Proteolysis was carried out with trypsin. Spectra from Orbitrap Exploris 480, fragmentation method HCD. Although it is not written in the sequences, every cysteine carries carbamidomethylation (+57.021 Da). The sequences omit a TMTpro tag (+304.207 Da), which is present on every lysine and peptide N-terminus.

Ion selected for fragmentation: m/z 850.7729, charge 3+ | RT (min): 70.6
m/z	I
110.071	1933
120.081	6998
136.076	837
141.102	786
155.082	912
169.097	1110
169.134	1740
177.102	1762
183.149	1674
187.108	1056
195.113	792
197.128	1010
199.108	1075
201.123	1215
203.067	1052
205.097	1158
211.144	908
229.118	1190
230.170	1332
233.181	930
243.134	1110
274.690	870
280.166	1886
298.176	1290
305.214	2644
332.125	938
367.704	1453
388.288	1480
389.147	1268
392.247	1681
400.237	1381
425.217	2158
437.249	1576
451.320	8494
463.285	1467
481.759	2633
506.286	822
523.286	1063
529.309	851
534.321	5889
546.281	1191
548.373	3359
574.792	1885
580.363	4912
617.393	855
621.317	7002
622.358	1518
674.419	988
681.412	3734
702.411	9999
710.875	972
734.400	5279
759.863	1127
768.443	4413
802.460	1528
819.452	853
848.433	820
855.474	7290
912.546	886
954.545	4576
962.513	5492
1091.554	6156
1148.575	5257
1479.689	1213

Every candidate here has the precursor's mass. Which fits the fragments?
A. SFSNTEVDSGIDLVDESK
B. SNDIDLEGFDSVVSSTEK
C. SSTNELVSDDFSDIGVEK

(B)
Matched b and y ions: 2 for A, 13 for B and 3 for C.

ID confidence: confident
Marked peaks: 451.320 is y1 | 580.363 is y2 | 681.412 is y3 | 768.443 is y4 | 855.474 is y5 | 954.545 is y6 | 392.247 is b1 | 506.286 is b2 | 621.317 is b3 | 734.400 is b4 | 962.513 is b6 | 1091.554 is b7 | 1148.575 is b8 | 1479.689 is b11-H2O | 169.097 is internal SV-H2O | 177.102 is internal GF-CO | 187.108 is internal SV | 201.123 is internal DI-CO | 203.067 is internal DS | 205.097 is internal GF | 229.118 is internal DI | 243.134 is internal LE | 120.081 is immonium F | 305.214 is cleaved tag